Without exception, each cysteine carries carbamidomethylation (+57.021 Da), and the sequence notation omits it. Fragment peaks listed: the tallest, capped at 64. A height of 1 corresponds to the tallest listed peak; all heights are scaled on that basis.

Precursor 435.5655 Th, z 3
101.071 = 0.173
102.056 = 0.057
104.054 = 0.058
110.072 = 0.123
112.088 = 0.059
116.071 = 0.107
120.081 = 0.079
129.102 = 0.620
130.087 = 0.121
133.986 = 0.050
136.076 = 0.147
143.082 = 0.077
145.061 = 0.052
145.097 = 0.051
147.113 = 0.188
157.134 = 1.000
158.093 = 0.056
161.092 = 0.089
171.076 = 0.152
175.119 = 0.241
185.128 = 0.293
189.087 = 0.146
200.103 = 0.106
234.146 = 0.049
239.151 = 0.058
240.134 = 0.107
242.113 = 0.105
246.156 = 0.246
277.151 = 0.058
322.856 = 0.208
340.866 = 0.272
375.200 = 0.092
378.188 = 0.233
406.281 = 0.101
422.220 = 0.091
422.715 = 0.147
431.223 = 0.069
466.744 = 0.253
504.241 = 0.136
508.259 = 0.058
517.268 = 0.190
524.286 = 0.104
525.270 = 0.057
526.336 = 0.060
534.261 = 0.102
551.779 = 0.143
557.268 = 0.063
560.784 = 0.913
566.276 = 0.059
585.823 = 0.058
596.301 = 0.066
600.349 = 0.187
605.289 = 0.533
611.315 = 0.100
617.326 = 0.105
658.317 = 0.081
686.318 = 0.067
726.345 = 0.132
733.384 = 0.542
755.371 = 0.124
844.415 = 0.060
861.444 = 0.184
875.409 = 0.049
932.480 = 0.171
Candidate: ALSTAQKTEEAR
Confidence: near certain, 99%
Bond coverage: 11 of 11; Source protein: Golgin subfamily A member 4 (GOLGA4, Q13439); Location: 419-430; Protein's organism: Homo sapiens
Assigned peaks:
imm Q 101.07
imm E 102.06
imm R-NH3 112.09
a2 157.13
y1-NH3 158.09
int(ST-CO) 161.09
int(ST-H2O) 171.08
y1 175.12
b2 185.13
int(ST) 189.09
int(AQ) 200.10
y2 246.16
y3 375.20
y7-H2O++ 422.22
y7-NH3++ 422.72
y7++ 431.22
y8++ 466.74
y4 504.24
y9-H2O++ 508.26
y9++ 517.27
y10-H2O++ 551.78
y10++ 560.78
y5 605.29
y11++ 617.33
y6 733.38
y7-NH3 844.42
y7 861.44
y8 932.48

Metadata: Source organism: Homo sapiens. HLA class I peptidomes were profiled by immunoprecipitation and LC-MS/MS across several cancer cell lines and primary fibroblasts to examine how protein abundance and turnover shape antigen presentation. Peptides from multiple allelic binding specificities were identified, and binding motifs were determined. Experimental condition: strain: HCC1143; material: cells; extract: HLA class I bound peptides (immunoprecipitation); method: Q Exactive. The experiment used HCD for fragmentation.